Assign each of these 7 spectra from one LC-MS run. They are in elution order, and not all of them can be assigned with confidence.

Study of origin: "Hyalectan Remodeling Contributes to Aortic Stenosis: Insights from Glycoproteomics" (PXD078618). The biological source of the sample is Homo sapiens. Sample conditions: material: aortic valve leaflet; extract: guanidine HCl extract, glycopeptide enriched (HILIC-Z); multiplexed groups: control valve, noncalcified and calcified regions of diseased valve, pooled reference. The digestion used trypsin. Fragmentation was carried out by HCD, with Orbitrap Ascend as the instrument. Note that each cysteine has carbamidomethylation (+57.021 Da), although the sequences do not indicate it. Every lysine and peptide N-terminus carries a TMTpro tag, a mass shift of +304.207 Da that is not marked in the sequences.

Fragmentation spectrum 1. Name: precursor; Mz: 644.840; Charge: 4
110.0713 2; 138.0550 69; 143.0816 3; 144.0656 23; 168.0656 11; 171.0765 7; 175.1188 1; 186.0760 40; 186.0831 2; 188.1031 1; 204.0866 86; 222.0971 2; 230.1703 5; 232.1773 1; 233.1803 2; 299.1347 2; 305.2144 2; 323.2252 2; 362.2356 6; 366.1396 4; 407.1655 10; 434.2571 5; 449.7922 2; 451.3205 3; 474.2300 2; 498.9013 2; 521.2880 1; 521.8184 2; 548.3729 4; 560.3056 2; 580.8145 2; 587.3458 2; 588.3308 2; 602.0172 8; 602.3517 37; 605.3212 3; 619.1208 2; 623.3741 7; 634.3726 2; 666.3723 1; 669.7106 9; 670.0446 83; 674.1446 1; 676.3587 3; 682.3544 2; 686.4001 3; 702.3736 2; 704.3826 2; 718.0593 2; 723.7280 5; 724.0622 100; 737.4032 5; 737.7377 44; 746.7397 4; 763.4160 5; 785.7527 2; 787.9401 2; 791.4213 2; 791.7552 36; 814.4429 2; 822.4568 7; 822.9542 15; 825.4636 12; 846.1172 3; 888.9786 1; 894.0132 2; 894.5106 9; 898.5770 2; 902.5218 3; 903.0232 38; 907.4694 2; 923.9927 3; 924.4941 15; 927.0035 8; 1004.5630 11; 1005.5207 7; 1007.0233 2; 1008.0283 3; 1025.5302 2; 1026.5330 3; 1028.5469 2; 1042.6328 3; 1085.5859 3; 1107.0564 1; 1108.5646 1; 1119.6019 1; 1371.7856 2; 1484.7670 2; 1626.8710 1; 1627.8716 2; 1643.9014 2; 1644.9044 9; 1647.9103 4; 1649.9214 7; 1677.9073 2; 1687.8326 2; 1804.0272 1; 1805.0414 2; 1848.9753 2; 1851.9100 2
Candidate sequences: {"ESLEGSPRPPK + O-linked sugar of composition HexNAc3Hex1 (+771.291 Da) (site open)": "very likely"}
Labelled peaks: ox HexNAc fragment at 138.0550, ox HexNAc fragment at 144.0656, ox HexNAc-2H2O at 168.0656, ox HexNAc-H2O at 186.0760, ox HexNAc at 204.0866, cleaved tag at 305.2144, ox HexHexNAc at 366.1396, b1 at 434.2571, y5 2+ at 449.7922, y1 at 451.3205, b2 at 521.2880, y7 2+ at 521.8184, y2 at 548.3729, b8 2+ at 580.8145, Y0 3+ at 602.3517, b3 at 634.3726, Y1 3+ at 670.0446, y10 2+ at 686.4001, b4 at 763.4160, y5 at 898.5770, Y0 2+ at 903.0232, b6 at 907.4694, Y1 2+ at 1004.5630, y7 at 1042.6328, y10 at 1371.7856, Y0 at 1805.0414

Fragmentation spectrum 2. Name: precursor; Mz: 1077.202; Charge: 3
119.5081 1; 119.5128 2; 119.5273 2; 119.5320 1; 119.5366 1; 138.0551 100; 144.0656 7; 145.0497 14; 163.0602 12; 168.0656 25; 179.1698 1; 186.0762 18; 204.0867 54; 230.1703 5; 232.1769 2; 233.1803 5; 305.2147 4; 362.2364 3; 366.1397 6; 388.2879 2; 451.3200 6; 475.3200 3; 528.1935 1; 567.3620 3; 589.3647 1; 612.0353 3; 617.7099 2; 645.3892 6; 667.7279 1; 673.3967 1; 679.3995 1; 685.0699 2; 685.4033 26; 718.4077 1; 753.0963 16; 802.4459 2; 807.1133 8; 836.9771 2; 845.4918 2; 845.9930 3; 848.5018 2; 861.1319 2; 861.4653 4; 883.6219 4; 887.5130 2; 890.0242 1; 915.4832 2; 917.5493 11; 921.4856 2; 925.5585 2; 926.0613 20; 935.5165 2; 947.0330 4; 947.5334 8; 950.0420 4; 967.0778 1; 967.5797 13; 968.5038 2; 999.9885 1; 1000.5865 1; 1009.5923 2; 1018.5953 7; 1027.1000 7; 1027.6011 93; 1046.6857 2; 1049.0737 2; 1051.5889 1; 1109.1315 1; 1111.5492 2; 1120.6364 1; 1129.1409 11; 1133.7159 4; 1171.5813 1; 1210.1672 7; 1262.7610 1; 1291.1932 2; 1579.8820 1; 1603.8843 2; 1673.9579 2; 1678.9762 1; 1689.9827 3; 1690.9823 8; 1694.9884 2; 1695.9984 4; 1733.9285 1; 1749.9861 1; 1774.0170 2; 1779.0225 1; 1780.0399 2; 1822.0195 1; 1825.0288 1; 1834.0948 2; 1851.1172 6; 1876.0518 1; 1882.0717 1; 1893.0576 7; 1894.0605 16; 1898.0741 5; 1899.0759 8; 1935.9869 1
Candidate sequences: {"GIN[+1378.4757]ESYKK": "very likely"}
Bonds covered: 7 of 7
Labelled peaks: ox HexNAc fragment at 138.0551, ox HexNAc fragment at 144.0656, ox HexNAc-2H2O at 168.0656, ox HexNAc-H2O at 186.0762, ox HexNAc at 204.0867, cleaved tag at 305.2147, b1 at 362.2364, ox HexHexNAc at 366.1397, y1 at 451.3200, b2 at 475.3200, ox Hex2HexNAc at 528.1935, y4 2+ at 567.3620, b3 at 589.3647, Y0 3+ at 617.7099, Y1 3+ at 685.4033, b4 at 718.4077, Y2 3+ at 753.0963, Y3 3+ at 807.1133, Y4 3+ at 861.1319, Y4 3+ 13C at 861.4653, y2 at 883.6219, Y0 2+ at 926.0613, b6 at 968.5038, Y1 2+ at 1027.6011, y3 at 1046.6857, Y2 2+ at 1129.1409, y4 at 1133.7159, Y3 2+ at 1210.1672, y5 at 1262.7610, Y4 2+ at 1291.1932, Y0 at 1851.1172

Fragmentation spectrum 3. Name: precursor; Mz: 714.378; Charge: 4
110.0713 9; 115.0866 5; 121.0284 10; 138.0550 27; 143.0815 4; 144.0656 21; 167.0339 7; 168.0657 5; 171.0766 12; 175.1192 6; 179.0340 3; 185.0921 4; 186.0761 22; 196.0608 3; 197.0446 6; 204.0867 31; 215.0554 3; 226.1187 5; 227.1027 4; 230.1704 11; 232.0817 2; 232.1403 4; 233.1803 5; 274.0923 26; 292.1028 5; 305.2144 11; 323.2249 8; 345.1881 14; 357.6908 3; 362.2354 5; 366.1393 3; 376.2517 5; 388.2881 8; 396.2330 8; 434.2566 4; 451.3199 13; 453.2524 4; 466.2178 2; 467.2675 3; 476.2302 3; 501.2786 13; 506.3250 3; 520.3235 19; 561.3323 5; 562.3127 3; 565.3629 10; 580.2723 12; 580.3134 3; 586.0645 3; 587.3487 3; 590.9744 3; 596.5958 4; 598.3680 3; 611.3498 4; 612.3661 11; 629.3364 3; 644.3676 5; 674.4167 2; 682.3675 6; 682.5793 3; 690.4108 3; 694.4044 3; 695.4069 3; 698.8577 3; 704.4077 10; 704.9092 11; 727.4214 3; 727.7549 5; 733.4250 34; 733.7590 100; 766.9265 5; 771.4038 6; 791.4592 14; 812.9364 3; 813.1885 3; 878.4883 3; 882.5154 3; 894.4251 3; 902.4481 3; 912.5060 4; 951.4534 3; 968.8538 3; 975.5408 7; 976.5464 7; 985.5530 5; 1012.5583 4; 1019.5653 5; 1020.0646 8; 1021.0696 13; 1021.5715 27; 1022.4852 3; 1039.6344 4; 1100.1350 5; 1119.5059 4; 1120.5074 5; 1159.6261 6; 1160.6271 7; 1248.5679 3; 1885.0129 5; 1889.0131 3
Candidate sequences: {"ASGSKPSPSPENK + O-linked sugar of composition HexNAc1Hex1NeuAc1 (+656.228 Da) (site open)": "very likely"}
Labelled peaks: ox HexNAc fragment at 138.0550, ox HexNAc fragment at 144.0656, ox HexNAc-2H2O at 168.0657, ox HexNAc-H2O at 186.0761, ox HexNAc at 204.0867, ox NeuAc-H2O at 274.0923, ox NeuAc at 292.1028, cleaved tag at 305.2144, ox HexHexNAc at 366.1393, b1 at 376.2517, y4 2+ at 396.2330, y1 at 451.3199, b5 2+ at 520.3235, y2 at 565.3629, y8 2+ at 580.3134, b7 2+ at 612.3661, GSKP internal at 674.4167, y3 at 694.4044, b9-H2O 2+ at 695.4069, b9 2+ at 704.4077, b9 2+ 13C at 704.9092, Y0 3+ at 733.4250, y4 at 791.4592, y5 at 878.4883, y6 at 975.5408, y6 13C at 976.5464, b5 at 1039.6344, y8 at 1159.6261, y8 13C at 1160.6271

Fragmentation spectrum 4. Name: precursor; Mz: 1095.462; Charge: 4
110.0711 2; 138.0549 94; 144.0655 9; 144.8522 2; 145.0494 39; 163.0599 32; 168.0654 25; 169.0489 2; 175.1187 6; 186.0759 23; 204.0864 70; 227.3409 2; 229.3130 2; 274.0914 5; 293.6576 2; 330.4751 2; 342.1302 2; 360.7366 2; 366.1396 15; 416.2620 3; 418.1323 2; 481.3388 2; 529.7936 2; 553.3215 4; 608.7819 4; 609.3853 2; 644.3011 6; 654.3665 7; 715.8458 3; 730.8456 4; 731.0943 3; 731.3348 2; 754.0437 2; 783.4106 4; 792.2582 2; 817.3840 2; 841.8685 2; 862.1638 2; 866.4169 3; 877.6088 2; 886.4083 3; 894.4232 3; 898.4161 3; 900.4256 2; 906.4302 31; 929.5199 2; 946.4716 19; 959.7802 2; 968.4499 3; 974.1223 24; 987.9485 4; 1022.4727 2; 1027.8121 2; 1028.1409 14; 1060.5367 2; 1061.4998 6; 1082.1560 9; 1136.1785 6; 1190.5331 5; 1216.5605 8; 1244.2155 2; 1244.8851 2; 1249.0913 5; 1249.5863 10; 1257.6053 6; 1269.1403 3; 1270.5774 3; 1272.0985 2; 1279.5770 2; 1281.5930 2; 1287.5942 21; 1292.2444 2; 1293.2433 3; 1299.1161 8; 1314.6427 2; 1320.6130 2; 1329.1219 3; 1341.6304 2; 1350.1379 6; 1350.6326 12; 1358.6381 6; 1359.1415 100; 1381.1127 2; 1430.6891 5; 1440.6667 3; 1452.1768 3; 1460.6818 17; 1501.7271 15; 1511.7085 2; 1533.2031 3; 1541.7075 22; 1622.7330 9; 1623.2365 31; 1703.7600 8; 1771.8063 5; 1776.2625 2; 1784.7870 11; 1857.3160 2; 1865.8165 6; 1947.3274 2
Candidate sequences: {"YRCN[+1864.6342]DTIPEDYETHQLR": "very likely"}
Bonds covered: 10 of 16
Labelled peaks: immonium H at 110.0711, ox HexNAc fragment at 138.0549, ox HexNAc fragment at 144.0655, ox HexNAc-2H2O at 168.0654, y1 at 175.1187, ox HexNAc-H2O at 186.0759, ox HexNAc at 204.0864, PED internal at 342.1302, ox HexHexNAc at 366.1396, y3 at 416.2620, y4 at 553.3215, y10 2+ at 644.3011, y5 at 654.3665, Y2 4+ at 730.8456, Y2 4+ 13C at 731.0943, y6 at 783.4106, Y1 3+ at 906.4302, y7 at 946.4716, Y2 3+ at 974.1223, Y3 3+ at 1028.1409, y8 at 1061.4998, Y4 3+ at 1082.1560, Y5 3+ at 1136.1785, y9 at 1190.5331, Y0 2+ at 1257.6053, y10-NH3 at 1270.5774, y10 at 1287.5942, Y1 2+ at 1359.1415, Y2 2+ at 1460.6818, y12 at 1501.7271, Y3 2+ at 1541.7075, Y4 2+ at 1622.7330, Y4 2+ 13C at 1623.2365, Y5 2+ at 1703.7600

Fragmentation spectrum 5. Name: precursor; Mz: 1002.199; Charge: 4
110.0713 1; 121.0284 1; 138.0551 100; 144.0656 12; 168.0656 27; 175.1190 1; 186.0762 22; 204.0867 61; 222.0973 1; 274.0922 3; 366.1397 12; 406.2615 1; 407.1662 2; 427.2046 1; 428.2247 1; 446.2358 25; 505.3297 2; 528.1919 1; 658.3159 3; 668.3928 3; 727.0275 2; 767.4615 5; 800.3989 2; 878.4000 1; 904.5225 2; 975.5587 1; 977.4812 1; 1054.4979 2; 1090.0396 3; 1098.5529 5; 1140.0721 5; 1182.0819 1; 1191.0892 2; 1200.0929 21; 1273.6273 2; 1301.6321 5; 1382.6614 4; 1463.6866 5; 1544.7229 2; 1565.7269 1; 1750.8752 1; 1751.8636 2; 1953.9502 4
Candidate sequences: {"TVYVHANQTGYPDPSSR with an N-glycan of about 1810 Da, composition not settled": "very likely"}
Labelled peaks: immonium H at 110.0713, ox HexNAc fragment at 138.0551, ox HexNAc fragment at 144.0656, ox HexNAc-2H2O at 168.0656, y1 at 175.1190, ox HexNAc-H2O at 186.0762, ox HexNAc at 204.0867, ox HexHexNAc at 366.1397, b1 at 406.2615, y4-H2O at 428.2247, y4 at 446.2358, b2 at 505.3297, ox Hex2HexNAc at 528.1919, y6 at 658.3159, b3 at 668.3928, b4 at 767.4615, Y1 3+ at 800.3989, y8 at 878.4000, b5 at 904.5225, b6 at 975.5587, Y0 2+ at 1098.5529, Y1 2+ at 1200.0929, Y2 2+ at 1301.6321, Y3 2+ at 1382.6614, Y4 2+ at 1463.6866, Y5 2+ at 1544.7229, b13 at 1750.8752, b13 13C at 1751.8636

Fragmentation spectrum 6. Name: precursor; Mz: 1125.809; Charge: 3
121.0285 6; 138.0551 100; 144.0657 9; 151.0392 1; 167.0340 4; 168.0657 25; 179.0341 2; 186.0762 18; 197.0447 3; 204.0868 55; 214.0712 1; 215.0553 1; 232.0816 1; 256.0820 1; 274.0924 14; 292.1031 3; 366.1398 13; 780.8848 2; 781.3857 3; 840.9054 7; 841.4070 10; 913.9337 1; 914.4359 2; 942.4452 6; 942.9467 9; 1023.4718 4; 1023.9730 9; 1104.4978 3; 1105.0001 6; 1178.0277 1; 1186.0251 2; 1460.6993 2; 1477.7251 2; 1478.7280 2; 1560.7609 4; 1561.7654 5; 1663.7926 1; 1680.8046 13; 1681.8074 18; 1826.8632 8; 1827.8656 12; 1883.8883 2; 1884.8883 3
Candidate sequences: no confident match

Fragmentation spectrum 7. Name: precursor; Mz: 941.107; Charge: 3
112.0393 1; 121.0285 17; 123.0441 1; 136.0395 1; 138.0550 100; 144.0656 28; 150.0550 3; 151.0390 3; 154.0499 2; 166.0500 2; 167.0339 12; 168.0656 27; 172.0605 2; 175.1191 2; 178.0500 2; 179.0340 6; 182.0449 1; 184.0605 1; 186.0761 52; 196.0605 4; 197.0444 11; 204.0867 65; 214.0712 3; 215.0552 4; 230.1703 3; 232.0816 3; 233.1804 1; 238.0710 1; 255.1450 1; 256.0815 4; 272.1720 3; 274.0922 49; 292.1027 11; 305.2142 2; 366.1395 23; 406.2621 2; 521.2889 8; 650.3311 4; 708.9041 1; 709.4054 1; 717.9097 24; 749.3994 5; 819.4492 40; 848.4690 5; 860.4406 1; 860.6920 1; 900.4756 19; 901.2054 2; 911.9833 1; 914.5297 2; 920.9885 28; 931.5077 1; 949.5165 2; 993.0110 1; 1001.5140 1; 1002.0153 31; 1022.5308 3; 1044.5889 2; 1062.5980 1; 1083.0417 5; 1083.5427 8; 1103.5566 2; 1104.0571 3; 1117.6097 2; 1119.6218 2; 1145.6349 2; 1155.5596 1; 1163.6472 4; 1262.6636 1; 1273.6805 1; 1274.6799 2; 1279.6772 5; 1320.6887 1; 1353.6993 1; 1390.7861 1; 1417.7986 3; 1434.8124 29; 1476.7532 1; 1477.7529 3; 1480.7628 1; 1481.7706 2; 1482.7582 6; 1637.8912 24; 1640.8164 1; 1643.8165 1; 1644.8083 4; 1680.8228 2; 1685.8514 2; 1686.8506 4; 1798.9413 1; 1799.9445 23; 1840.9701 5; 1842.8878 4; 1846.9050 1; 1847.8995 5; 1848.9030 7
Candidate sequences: {"TDEVVTLTPR with O-linked sugar of composition HexNAc3Hex3NeuAc1 (+1386.492 Da); the site is not settled": "very likely"}
Labelled peaks: ox HexNAc fragment at 138.0550, ox HexNAc fragment at 144.0656, ox HexNAc-2H2O at 168.0656, y1 at 175.1191, ox HexNAc-H2O at 186.0761, ox HexNAc at 204.0867, y2-NH3 at 255.1450, y2 at 272.1720, ox NeuAc-H2O at 274.0922, ox NeuAc at 292.1027, cleaved tag at 305.2142, ox HexHexNAc at 366.1395, b1 at 406.2621, b2 at 521.2889, b3 at 650.3311, Y0 2+ at 717.9097, b4 at 749.3994, Y1 2+ at 819.4492, b5 at 848.4690, y8 at 914.5297, b6-H2O at 931.5077, b6 at 949.5165, b7-H2O at 1044.5889, b7 at 1062.5980, b8-H2O at 1145.6349, b8 at 1163.6472, Y0 at 1434.8124, Y1 at 1637.8912